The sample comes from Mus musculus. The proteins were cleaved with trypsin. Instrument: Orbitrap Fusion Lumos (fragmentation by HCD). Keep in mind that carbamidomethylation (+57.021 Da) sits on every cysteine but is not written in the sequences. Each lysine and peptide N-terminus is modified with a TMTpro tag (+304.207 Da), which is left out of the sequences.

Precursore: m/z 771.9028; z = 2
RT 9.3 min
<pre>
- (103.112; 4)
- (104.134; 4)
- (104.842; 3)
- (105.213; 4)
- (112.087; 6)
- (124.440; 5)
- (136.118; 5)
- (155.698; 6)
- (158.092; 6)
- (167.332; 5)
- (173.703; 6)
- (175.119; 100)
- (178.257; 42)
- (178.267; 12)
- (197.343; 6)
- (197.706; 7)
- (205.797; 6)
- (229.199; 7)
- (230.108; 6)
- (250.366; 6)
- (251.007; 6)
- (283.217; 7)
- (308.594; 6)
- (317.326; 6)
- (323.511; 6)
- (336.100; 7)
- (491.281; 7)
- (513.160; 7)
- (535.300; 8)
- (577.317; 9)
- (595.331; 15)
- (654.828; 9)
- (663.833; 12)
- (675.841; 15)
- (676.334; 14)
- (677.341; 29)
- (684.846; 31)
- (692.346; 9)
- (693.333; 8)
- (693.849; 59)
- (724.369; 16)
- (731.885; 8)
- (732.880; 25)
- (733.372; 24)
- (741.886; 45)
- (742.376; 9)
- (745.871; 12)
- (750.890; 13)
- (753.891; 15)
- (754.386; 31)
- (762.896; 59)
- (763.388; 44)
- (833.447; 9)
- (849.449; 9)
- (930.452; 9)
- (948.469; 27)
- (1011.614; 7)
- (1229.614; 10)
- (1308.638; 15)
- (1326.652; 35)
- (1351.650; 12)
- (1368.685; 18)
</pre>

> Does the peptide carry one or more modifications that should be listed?
No modifications to list.

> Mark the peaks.
175.119 y1 | 595.331 y4 | 491.281 b2 | 677.341 b4 | 833.447 b5 | 948.469 b6 | 1368.685 b9 | 684.846 b9^2 | 158.092 y1-NH3 | 577.317 y4-H2O | 692.346 y5-H2O | 693.333 y5-NH3 | 930.452 b6-H2O | 1351.650 b9-NH3 | 675.841 b9-H2O^2 | 676.334 b9-NH3^2 | 762.896 precursor-H2O^2 | 763.388 precursor-NH3^2 | 112.087 imm R-NH3

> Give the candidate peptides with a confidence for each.
GEADRDTYRR
Confidence in the match: high, 95%
Other candidates: none close